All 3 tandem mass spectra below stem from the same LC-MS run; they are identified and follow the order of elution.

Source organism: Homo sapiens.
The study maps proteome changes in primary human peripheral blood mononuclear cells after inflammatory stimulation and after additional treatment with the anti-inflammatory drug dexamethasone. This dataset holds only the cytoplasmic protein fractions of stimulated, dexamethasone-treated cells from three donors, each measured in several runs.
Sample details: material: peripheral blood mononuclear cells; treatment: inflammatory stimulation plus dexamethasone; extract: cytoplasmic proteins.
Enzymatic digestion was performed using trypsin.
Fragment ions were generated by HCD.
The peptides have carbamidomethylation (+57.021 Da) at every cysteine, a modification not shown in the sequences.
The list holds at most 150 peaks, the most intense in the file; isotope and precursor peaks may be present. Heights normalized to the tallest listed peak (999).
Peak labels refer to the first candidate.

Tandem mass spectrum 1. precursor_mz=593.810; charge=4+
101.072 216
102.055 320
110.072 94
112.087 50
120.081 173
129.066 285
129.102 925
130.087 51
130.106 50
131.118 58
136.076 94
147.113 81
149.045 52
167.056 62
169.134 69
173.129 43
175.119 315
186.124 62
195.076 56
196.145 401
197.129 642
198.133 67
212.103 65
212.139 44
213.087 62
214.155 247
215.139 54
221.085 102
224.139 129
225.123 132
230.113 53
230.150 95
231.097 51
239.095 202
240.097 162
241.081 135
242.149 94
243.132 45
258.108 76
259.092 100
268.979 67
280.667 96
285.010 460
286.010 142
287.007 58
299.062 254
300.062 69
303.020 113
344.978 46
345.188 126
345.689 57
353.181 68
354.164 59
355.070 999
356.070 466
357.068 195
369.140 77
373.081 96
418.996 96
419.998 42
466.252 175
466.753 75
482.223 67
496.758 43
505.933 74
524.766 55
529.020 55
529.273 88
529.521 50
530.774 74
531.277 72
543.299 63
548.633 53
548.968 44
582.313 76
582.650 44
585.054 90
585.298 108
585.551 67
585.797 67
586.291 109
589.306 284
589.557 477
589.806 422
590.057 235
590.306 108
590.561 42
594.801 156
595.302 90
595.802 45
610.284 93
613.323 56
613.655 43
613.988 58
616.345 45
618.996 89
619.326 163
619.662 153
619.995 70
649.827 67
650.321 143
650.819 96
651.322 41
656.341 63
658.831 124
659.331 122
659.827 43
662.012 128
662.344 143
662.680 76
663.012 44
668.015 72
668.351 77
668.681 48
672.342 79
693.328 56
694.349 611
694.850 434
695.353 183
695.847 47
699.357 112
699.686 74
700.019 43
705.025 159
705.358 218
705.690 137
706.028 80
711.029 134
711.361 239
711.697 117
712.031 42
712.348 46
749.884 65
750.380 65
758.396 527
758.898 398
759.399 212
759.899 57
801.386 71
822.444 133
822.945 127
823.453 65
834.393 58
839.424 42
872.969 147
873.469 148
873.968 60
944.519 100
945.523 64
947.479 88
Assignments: a1 at 101.072, Imm-E at 102.055, Imm-R-NH3 at 112.087, y1 at 175.119, a2 at 214.155, b2-H2O at 224.139, b2-NH3 at 225.123, b2 at 242.149, y4++ at 280.667, y5++ at 345.188, y5++ isotope at 345.689, b3-H2O at 353.181, b3-NH3 at 354.164, y7++ at 466.252, y7++ isotope at 466.753, b4-H2O at 482.223, y12+++ at 505.933, y8++ at 530.774, y8++ isotope at 531.277, y4-NH3 at 543.299, y13+++ at 548.633, y13+++ isotope at 548.968, y14+++ at 582.313, y14+++ isotope at 582.650, y9-NH3++ at 586.291, parent-H2O++++ at 589.306, parent-NH3++++ at 589.557, parent-NH3++++ isotope at 589.806, parent-NH3++++ 2nd isotope at 590.057, parent-NH3++++ 3rd isotope at 590.306, b5-H2O at 610.284, y10-H2O++ at 649.827, y10-NH3++ at 650.321, y10-NH3++ isotope at 650.819, y10-NH3++ 2nd isotope at 651.322, y10++ at 658.831, y10++ isotope at 659.331, y10++ 2nd isotope at 659.827, y16+++ at 668.015, y16+++ isotope at 668.351, y16+++ 2nd isotope at 668.681, y5-NH3 at 672.342, y11++ at 694.349, y11++ isotope at 694.850, y11++ 2nd isotope at 695.353, y17+++ at 711.029, y17+++ isotope at 711.361, y17+++ 2nd isotope at 711.697, y17+++ 3rd isotope at 712.031, y12-NH3++ at 749.884, y12-NH3++ isotope at 750.380, y12++ at 758.396, y12++ isotope at 758.898, y12++ 2nd isotope at 759.399, y12++ 3rd isotope at 759.899, y6-NH3 at 801.386, y13++ at 822.444, y13++ isotope at 822.945, y13++ 2nd isotope at 823.453, b7-H2O at 839.424, y14++ at 872.969, y14++ isotope at 873.469, y14++ 2nd isotope at 873.968
Putative peptide: QIEEQTKKAQQELEEQTRR
Conf.: 0.99
Modified residues: none
Protein: Moesin (MSN, P26038)
Stretches of unproven order: Q1-I2, E4-Q5, L13-E14, Q16-R18

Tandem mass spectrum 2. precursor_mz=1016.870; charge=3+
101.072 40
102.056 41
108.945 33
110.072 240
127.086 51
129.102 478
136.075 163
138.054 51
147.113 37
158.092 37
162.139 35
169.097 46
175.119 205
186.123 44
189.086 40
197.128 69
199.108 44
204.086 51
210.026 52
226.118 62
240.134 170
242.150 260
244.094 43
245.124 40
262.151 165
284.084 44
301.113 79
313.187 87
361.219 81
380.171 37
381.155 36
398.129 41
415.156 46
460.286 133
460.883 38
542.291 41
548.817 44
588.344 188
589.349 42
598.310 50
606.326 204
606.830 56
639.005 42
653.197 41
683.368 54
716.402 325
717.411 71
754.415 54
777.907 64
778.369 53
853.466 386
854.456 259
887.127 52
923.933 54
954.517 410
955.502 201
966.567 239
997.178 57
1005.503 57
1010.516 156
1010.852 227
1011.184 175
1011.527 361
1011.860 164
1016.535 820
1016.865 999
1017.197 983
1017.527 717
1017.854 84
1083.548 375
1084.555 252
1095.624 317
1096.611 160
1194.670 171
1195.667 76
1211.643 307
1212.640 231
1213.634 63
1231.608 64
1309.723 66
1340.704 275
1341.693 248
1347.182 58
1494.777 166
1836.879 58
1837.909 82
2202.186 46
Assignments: a2 at 101.072, Imm-E at 102.056, Imm-H at 110.072, y1-NH3 at 158.092, y1 at 175.119, b3 at 242.150, internal-EN at 244.094, y2-NH3 at 245.124, y2 at 262.151, internal-NGE at 301.113, y3 at 361.219, internal-NGEN at 415.156, y4 at 460.286, y9++ at 542.291, y5 at 588.344, y5 isotope at 589.349, b7 at 598.310, y10++ at 606.326, y10++ isotope at 606.830, b14++ at 683.368, y6 at 716.402, y6 isotope at 717.411, b8 at 754.415, y7 at 853.466, b17++ at 854.456, y8 at 954.517, b10 at 966.567, parent-H2O+++ at 1010.516, parent-H2O+++ isotope at 1010.852, parent-H2O+++ 2nd isotope at 1011.184, parent-H2O+++ 3rd isotope at 1011.527, parent+++ at 1016.535, parent+++ isotope at 1016.865, parent+++ 2nd isotope at 1017.197, parent+++ 3rd isotope at 1017.527, y9 at 1083.548, y9 isotope at 1084.555, b11 at 1095.624, b12 at 1194.670, b12 isotope at 1195.667, y10 at 1211.643, y10 isotope at 1212.640, y10 2nd isotope at 1213.634, y11 at 1340.704, y24++ at 1347.182, b15 at 1494.777, y16-NH3 at 1836.879
Putative peptide: AGLLAGDRLVEVNGENVEKETHQQVVSR via the M+1 peak
Conf.: 0.90
Modified residues: none
Protein: Na(+)/H(+) exchange regulatory cofactor NHE-RF1 (NHERF1, O14745)
Stretches of unproven order: A1-L3, A5-D7, L9-V10, N13-G14, N16-V17

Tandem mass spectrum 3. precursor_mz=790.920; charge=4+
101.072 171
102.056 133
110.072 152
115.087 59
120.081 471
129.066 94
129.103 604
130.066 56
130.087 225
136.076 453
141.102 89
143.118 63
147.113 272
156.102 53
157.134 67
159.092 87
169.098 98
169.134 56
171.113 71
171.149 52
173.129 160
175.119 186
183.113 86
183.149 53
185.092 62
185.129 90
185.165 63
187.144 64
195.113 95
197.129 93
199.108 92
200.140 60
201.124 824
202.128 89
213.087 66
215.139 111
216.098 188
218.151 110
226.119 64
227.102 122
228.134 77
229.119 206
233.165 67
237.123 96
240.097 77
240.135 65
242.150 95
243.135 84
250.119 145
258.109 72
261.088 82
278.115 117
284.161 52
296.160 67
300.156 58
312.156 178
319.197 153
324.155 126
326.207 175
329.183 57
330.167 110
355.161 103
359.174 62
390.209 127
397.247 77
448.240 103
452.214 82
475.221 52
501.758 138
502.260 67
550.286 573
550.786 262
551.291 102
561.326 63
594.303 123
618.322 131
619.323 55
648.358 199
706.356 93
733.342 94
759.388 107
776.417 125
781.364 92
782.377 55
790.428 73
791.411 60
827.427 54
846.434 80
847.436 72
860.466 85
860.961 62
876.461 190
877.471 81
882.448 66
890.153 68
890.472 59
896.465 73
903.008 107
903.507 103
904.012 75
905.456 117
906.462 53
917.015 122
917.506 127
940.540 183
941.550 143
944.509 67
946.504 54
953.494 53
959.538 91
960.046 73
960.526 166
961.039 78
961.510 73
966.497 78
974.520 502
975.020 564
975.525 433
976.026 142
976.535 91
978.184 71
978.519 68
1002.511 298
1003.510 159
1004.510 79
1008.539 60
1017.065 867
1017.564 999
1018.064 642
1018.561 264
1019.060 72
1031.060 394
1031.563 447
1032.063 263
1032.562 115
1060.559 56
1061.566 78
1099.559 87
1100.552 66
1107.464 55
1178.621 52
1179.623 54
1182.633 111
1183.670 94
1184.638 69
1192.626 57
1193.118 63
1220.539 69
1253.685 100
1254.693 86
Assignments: Imm-Q at 101.072, Imm-E at 102.056, Imm-F at 120.081, y1-H2O at 129.103, y1-NH3 at 130.087, Imm-Y at 136.076, internal-GI-CO at 143.118, y1 at 147.113, internal-GI at 171.113, internal-IT-CO at 187.144, internal-PP at 195.113, internal-IT-H2O at 197.129, internal-PE-CO at 199.108, y2-H2O at 200.140, a2 at 201.124, a2 isotope at 202.128, internal-IT at 215.139, internal-QS at 216.098, y2 at 218.151, internal-PE at 227.102, b2 at 229.119, internal-EQ-H2O at 240.097, internal-IQ at 242.150, internal-LE at 243.135, internal-EQ at 258.109, b3-H2O at 312.156, y3 at 319.197, internal-PPE at 324.155, internal-QSL at 329.183, b3 at 330.167, internal-PEQ at 355.161, y4 at 448.240, internal-PPEQ at 452.214, b4-H2O at 475.221, y9++ at 501.758, y9++ isotope at 502.260, y10++ at 550.286, y10++ isotope at 550.786, y10++ 2nd isotope at 551.291, y5 at 561.326, y6 at 648.358, y7-NH3 at 759.388, y7 at 776.417, b14++ at 896.465, y8 at 905.456, y8 isotope at 906.462, b16++ at 974.520, b16++ isotope at 975.020, b16++ 2nd isotope at 975.525, b16++ 3rd isotope at 976.026, y9 at 1002.511, y9 isotope at 1003.510, y9 2nd isotope at 1004.510, b17++ at 1031.060, b17++ isotope at 1031.563, b17++ 2nd isotope at 1032.063, b17++ 3rd isotope at 1032.562, y10 at 1099.559, b20++ at 1192.626, b20++ isotope at 1193.118
Putative peptide: DITYFIQQLLRDREVGIPPEQSLETAK via the M+1 peak
Conf.: 0.90
Modified residues: none
Protein: Actin-related protein 3 (ACTR3, P61158)
Stretches of unproven order: D1-I2, Y4-E14, V15-G16